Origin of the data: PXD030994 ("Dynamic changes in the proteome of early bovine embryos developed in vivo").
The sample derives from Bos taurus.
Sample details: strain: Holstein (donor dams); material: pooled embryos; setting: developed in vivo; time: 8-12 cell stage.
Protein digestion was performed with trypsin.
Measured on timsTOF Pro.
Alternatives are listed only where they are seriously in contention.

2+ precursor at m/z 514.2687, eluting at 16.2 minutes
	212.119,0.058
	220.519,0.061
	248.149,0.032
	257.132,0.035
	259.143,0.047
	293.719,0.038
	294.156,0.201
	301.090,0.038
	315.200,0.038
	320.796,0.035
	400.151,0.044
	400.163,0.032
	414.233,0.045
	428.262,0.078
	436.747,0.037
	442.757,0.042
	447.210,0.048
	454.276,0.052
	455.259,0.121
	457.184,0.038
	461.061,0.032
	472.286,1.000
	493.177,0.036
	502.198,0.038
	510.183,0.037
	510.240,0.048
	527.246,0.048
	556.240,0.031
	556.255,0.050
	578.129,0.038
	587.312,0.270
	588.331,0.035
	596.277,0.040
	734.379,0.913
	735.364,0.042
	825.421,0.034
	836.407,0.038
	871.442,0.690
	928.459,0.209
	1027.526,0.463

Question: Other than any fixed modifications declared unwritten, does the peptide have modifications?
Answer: The answer is no.

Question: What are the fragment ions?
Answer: y4 = 472.286, y5 = 587.312, y6 = 734.379, y7 = 871.442, y8 = 928.459, b3 = 294.156, y4-H2O = 454.276, y4-NH3 = 455.259, parent = 1027.526, int GHFD = 457.184

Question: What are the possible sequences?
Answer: VGHFDPVTR
Posterior probability: 99%
Next best: none

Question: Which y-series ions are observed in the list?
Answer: y4, y5, y6, y7 and y8.

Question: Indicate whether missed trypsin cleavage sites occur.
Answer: It has none.

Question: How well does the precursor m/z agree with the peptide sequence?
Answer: The calculated m/z comes out at 514.2696, for an error of -1.8 ppm.

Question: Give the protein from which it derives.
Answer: E3 ubiquitin-protein ligase CHIP (STUB1, E1B7G3), residues 553 to 561 (shared; other genes: 2).